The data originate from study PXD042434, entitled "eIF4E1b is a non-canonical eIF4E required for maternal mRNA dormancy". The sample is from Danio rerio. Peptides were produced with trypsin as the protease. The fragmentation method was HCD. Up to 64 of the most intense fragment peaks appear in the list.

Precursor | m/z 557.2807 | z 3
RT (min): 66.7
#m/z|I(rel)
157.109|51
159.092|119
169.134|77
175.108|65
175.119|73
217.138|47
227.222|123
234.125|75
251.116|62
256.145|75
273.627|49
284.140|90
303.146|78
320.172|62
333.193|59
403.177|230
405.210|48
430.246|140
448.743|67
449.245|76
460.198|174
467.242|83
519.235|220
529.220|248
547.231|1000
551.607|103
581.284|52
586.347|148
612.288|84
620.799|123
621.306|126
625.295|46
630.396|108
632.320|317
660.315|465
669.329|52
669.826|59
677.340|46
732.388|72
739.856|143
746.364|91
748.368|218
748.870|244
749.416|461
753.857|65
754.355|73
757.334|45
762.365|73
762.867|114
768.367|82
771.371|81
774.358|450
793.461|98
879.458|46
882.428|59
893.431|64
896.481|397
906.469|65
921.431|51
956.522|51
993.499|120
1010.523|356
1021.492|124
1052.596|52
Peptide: RMDGSLNFYRPWK (prob. 99%)
Theoretical neutral mass: 1668.8195 Da
Matched intensity: 81%
From protein: Microfibril-associated glycoprotein 4-like (LOC100334800, A0A2R8PYX8)
Protein's organism: Danio rerio
Measured neutral mass: 1668.820 Da
Peaks accounted for: 159.092 (W immonium); 256.145 (internal-PW-CO); 284.140 (internal-PW); 320.172 (internal-YR); 333.193 (y2); 403.177 (b3); 430.246 (y3); 448.743 (y6 2+); 449.245 (y6 2+ isotope); 460.198 (b4); 467.242 (internal-FYR); 519.235 (a5); 529.220 (b5-H2O); 547.231 (b5); 551.607 (prec-NH3 3+); 581.284 (internal-NFYR); 586.347 (y4); 612.288 (b10-NH3 2+); 620.799 (b10 2+); 621.306 (b10 2+ isotope); 632.320 (a6); 660.315 (b6); 669.329 (b11 2+); 669.826 (b11 2+ isotope); 732.388 (y5-NH3); 746.364 (a7); 748.368 (y12-H2O 2+); 748.870 (y12-H2O 2+ isotope); 749.416 (y5); 753.857 (b12-NH3 2+); 754.355 (b12-NH3 2+ isotope); 757.334 (b7-NH3); 762.365 (b12 2+); 762.867 (b12 2+ isotope); 774.358 (b7); 879.458 (y6-NH3); 893.431 (a8); 896.481 (y6); 921.431 (b8); 993.499 (y7-NH3); 1010.523 (y7)